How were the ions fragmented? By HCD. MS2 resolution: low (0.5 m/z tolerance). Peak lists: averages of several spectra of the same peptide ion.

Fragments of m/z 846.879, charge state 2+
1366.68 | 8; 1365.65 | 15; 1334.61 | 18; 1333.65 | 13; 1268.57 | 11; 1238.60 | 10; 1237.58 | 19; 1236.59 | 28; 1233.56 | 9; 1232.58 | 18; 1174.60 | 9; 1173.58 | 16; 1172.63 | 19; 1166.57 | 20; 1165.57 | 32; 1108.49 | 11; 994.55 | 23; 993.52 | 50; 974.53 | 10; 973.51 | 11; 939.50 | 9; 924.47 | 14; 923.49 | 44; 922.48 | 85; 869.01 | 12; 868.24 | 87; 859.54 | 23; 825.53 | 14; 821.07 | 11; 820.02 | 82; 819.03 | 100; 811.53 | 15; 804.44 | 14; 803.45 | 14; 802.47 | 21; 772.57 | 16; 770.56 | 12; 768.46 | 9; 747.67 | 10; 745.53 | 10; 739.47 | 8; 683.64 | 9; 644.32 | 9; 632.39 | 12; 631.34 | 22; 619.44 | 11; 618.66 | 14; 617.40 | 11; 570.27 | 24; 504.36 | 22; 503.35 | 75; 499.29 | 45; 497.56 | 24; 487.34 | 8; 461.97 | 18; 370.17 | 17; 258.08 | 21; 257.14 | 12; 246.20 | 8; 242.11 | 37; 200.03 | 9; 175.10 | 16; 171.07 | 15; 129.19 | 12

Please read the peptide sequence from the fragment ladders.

The precursor ion at m/z 846.879 carries charge 2+, so its neutral mass is 1691.743 Da.

y-ion ladder, read starting at the C-terminus, from H2O plus a proton (19.018):
y1 175.10: +156.08 = R
y2 246.20: +71.10 = A
y4 503.35: +257.15 = a gap that fits A + W, or E + K/Q, or R + T (order open)
y5 631.34: +127.99 = K/Q
y6 768.46: +137.12 = H
y7 825.53: +57.07 = G
y8 922.48: +96.95 = P
y9 993.52: +71.04 = A
y10 1108.49: +114.97 = D
y11 1165.57: +57.08 = G
y12 1236.59: +71.02 = A
y13 1365.65: +129.06 = E
Step from the last y ion to MH+: 327.10 = residues left unassigned

Stepping through the b ions from the N-terminus, beginning from a proton (1.007):
b ion 129.19: +128.18 = a gap that fits K/Q, or A + G (order open)
b ion 200.03: +70.84 = A
b ion 868.24: +668.21 = residues left unassigned

Given the precursor mass, the b ion at 200.03 and the y ion at 1365.65 break bonds that are 128.08 apart: K/Q

These steps get as far as <gap 128.18>A(K/Q)EAGDAPGH(K/Q)<gap 257.15>AR, leaving the gaps open.

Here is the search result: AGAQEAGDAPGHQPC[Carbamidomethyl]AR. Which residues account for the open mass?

- AG: calculated 128.059, observed 128.18
- PC[Carbamidomethyl]: calculated 257.083, observed 257.15
Total: 1691.743 Da calculated, 1691.743 Da from the precursor.

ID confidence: firm
Peak annotations:
* 175.10 = y1
* 246.20 = y2
* 503.35 = y4
* 631.34 = y5
* 768.46 = y6
* 825.53 = y7
* 922.48 = y8
* 461.97 = y8²⁺
* 993.52 = y9
* 497.56 = y9²⁺
* 1108.49 = y10
* 1165.57 = y11
* 1236.59 = y12
* 1365.65 = y13
* 747.67 = y14²⁺
* 811.53 = y16²⁺
* 129.19 = b2
* 200.03 = b3
* 868.24 = b10
* 644.32 = b14²⁺
* 1172.63 = b13-H2O
* 504.36 = y4 isotope
* 632.39 = y5 isotope
* 923.49 = y8 isotope
* 994.55 = y9 isotope
* 1166.57 = y11 isotope
* 1173.58 = b13-H2O isotope
* 1237.58 = y12 isotope
* 1366.68 = y13 isotope